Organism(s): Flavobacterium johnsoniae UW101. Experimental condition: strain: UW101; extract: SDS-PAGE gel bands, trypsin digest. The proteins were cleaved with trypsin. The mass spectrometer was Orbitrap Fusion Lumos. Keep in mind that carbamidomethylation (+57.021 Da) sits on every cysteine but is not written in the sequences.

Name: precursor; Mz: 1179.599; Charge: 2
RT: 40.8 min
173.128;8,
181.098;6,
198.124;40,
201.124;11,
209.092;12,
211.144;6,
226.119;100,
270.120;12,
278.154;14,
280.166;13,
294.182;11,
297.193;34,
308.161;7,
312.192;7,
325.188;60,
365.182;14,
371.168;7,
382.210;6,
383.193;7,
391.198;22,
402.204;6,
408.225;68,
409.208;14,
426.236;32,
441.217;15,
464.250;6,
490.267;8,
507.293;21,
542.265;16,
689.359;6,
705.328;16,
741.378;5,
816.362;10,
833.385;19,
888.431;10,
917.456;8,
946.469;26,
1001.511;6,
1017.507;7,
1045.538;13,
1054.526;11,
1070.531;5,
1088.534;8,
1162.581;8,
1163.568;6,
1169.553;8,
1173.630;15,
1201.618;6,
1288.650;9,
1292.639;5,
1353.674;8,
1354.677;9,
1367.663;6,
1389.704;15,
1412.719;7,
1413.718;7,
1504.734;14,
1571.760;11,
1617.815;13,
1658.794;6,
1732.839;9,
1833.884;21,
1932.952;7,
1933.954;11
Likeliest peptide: (+26)-QAVTVTDLDTDKVIQYTYMK [0.90]
Modified residues: an acetaldehyde adduct on the N-terminus | Matched intensity: 74% | Bond coverage: 17 of 19 | Protein's organism: Flavobacterium johnsoniae | Neutral mass: 2357.183 Da | Residues whose order the peaks leave open: Q1-A2, M19-K20
Assigned peaks:
226.119 → b2
408.225 → b4-H2O
325.188 → b3
198.124 → a2
297.193 → a3
426.236 → b4
946.469 → y7
1833.884 → y15
507.293 → b5-H2O
833.385 → y6
542.265 → y4
705.328 → y5
1173.630 → y9
1389.704 → y11
441.217 → y3
1504.734 → y12
409.208 → b4-NH3
278.154 → y2
1617.815 → y13
1045.538 → y8
209.092 → b2-NH3
1933.954 → y16 isotope
201.124 → internal VT
816.362 → y6-NH3
1732.839 → y14
1288.650 → y10
173.128 → internal VT-CO
917.456 → y15^2
1413.718 → b13 isotope
1017.507 → y17^2
308.161 → b3-NH3
1932.952 → y16
1412.719 → b13
741.378 → b7
1070.531 → b10